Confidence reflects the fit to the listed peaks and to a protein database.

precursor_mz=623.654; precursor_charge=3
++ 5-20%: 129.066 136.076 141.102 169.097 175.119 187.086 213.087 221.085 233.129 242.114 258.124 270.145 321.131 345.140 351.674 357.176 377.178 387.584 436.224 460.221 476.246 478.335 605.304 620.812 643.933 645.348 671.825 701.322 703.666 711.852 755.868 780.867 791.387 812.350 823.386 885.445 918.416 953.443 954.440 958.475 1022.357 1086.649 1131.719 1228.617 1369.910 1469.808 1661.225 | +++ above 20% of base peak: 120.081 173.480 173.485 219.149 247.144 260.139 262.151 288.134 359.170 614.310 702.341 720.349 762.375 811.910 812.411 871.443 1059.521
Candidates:
1. VFVTNEIIHNPEVN(deam)SR - confident
Calculated mass: 1867.9428 Da; Bond coverage: 10 of 15; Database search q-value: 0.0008; Protein match: 4-hydroxy-3-methylbut-2-enyl diphosphate reductase (CHLRE_08g372950v5, A8JEV9); Protein positions: 132-147; Organism: Chlamydomonas reinhardtii
Fragment matches: 120.081 -> immonium F, 175.119 -> y1, 219.149 -> a2, 247.144 -> b2, 262.151 -> y2, 345.140 -> int TNE, 351.674 -> y6^2+, 357.176 -> int NEI, 359.170 -> y3-H2O, 377.178 -> y3, 476.246 -> y4, 702.341 -> y6, 711.852 -> y12^2+, 762.375 -> y13^2+, 811.910 -> y14^2+, 812.411 -> y14^2+ isotope, 885.445 -> y15^2+, 953.443 -> y8, 954.440 -> y8 isotope

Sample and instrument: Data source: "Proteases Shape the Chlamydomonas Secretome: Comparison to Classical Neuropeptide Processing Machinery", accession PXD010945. The sample was sourced from Chlamydomonas reinhardtii. Sample details: material: soluble secretome of mating gametes; extract: SDS-PAGE gel slice, tryptic digest. Proteins were subjected to digestion with trypsin. Spectra from Orbitrap Fusion, fragmentation method HCD.